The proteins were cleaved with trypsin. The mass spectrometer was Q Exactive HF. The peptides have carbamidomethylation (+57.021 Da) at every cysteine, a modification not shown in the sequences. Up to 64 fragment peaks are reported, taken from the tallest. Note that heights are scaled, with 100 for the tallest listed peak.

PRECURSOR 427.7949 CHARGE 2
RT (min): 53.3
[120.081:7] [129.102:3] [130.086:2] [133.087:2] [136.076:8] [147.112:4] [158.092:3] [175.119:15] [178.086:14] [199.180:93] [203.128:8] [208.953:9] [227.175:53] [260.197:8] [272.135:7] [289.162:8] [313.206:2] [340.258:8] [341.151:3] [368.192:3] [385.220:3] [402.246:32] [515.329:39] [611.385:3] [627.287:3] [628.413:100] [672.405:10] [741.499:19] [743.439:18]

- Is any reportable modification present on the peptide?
  No.

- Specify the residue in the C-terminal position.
  R, arginine.

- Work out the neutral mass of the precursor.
  853.575 Da, where the mass equals 2 times (m/z − 1.00728).

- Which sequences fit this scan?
  LLLLLNR
Confidence in the match: 98%

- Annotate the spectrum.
  y1-NH3 = 158.09, y1 = 175.12, a2 = 199.18, b2 = 227.18, y2-NH3 = 272.14, y2 = 289.16, b3 = 340.26, y3-NH3 = 385.22, y3 = 402.25, y4 = 515.33, y5-NH3 = 611.39, y5 = 628.41, y6 = 741.50